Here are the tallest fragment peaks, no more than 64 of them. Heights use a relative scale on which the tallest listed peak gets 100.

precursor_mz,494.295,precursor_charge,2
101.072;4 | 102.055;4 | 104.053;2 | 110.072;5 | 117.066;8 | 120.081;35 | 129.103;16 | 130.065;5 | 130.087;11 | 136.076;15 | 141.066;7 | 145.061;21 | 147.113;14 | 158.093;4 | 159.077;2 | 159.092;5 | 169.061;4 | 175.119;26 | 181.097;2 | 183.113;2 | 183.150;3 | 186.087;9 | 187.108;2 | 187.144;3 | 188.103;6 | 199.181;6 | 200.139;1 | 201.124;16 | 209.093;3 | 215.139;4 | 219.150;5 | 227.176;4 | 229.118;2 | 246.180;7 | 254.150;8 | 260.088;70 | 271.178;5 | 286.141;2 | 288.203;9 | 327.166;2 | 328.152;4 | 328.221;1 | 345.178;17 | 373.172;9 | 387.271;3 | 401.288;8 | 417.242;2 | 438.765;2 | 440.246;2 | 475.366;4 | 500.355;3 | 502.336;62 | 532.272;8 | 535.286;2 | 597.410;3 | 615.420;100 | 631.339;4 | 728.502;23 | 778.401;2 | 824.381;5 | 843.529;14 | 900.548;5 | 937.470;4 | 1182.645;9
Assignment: SGDILTLLR (confidence 99%)
Theoretical neutral mass: 986.5760 Da; Explained intensity: 65%; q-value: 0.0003; Taxon: Trypanosoma brucei; Order not fixed by the main ion series: none
Explained peaks: 615.420 is y5, 260.088 is b3, 502.336 is y4, 175.119 is y1, 728.502 is y6, 145.061 is b2, 345.178 is a4, 201.124 is internal DI-CO, 843.529 is y7, 288.203 is y2, 373.172 is b4, 117.066 is a2, 401.288 is y3, 199.181 is internal IL-CO, 271.178 is y2-NH3, 900.548 is y8, 158.093 is y1-NH3, 215.139 is internal LT, 227.176 is internal IL, 187.144 is internal LT-CO, 597.410 is y5-H2O, 229.118 is internal DI, 286.141 is internal GDI, 328.221 is internal ILT

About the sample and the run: Sample organism: Trypanosoma brucei. Sample conditions: material: cells; time: bloodstream form. Protease for the digest: trypsin. Acquisition instrument: Q Exactive. Where isotope peaks gave a fragment's charge, it was converted to its singly charged m/z.